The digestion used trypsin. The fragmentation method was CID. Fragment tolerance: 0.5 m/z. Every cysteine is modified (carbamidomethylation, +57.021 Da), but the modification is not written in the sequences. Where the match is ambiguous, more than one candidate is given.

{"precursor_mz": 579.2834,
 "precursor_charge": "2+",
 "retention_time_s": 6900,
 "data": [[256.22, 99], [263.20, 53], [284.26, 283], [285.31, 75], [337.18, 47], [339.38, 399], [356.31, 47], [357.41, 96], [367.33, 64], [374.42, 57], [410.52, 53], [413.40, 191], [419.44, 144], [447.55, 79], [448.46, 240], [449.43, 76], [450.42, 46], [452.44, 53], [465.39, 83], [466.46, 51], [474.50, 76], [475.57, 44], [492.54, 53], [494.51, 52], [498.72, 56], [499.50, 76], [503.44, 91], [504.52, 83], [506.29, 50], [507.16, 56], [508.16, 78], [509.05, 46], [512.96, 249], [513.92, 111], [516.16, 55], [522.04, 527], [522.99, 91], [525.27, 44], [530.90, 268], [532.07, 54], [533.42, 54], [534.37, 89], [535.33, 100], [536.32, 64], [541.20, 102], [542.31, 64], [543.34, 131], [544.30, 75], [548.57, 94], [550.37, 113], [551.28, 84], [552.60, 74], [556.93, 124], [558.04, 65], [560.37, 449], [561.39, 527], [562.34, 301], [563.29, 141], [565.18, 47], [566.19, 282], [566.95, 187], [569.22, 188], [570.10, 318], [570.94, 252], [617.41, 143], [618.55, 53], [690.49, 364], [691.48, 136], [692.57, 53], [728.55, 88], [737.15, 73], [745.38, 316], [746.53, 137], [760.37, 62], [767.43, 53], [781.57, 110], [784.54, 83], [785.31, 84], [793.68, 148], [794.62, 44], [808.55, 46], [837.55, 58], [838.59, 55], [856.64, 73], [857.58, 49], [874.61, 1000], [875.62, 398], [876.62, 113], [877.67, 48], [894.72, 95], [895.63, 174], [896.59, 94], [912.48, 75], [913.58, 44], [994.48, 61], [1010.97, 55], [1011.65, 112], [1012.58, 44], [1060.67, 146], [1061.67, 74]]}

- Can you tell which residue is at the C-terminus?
  That is lysine (K).

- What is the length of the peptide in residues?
  The peptide is 9 residues long.

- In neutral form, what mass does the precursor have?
  1156.552 Da, where the mass equals 2 times (m/z − 1.00728).

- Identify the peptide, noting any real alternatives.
  PWEQNEQVK 0.99

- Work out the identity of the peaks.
  y7 874.61 | y7 iso1 875.62 | prec-H2O++ 570.10 | y6 745.38 | b2 284.26 | y8++ 530.90 | b3 413.40 | y8 1060.67 | y5 617.41 | y6 iso1 746.53 | b8 1011.65 | b4 541.20 | a2 256.22 | y3-NH3 357.41 | y4 503.44 | y6-NH3 728.55 | b6 784.54 | b7 912.48 | y8 iso1 1061.67 | b8-NH3 994.48 | y3 374.42 | b6-NH3 767.43 | y5 iso1 618.55 | y3-H2O 356.31 | b8 iso1 1012.58 | b7 iso1 913.58